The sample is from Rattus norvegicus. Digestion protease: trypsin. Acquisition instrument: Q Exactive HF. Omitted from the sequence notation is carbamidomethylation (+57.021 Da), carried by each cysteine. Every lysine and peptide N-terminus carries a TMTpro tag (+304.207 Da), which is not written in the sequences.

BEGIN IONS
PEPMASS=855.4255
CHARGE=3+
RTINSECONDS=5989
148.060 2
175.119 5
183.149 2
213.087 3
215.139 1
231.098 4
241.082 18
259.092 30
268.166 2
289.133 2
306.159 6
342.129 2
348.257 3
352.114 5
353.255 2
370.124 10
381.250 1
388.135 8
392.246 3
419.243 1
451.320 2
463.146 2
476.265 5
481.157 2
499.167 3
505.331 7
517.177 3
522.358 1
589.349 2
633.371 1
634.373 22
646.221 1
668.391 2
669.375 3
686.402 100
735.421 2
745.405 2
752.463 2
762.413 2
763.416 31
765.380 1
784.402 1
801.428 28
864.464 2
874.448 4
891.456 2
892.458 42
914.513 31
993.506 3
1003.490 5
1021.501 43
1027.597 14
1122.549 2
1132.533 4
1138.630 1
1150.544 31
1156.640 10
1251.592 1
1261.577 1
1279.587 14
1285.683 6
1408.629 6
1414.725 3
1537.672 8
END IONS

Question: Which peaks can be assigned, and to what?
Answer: 175.119: y1, 306.159: y2, 419.243: y3, 476.265: y4, 589.349: y5, 686.402: y6, 801.428: y7, 914.513: y8, 1027.597: y9, 1156.640: y10, 1285.683: y11, 1414.725: y12, 392.246: b1, 505.331: b2, 634.373: b3, 763.416: b4, 892.458: b5, 1021.501: b6, 1150.544: b7, 1279.587: b8, 1408.629: b9, 1537.672: b10, 289.133: y2-17, 669.375: y6-17, 784.402: y7-17, 1138.630: y10-18, 745.405: b4-18, 874.448: b5-18, 1003.490: b6-18, 1132.533: b7-18, 1261.577: b8-18, 735.421: a4, 864.464: a5, 993.506: a6, 1122.549: a7, 1251.592: a8, 213.087: int(DP), 231.098: int(EE-28), 241.082: int(EE-18), 259.092: int(EE), 268.166: int(PLG), 370.124: int(EEE-18), 381.250: int(PLGI), 388.135: int(EEE), 517.177: int(EEEE)

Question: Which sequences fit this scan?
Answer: SLEEEEEEEEILDPLGIMR
Confidence: firm, 99%
Other contenders: n/a

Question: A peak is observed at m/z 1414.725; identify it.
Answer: The signal at m/z 1414.725 is annotated y12: the last 12 residues (EEEILDPLGIMR), charge 1+.

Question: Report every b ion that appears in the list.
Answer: b1, b2, b3, b4, b5, b6, b7, b8, b9 and b10.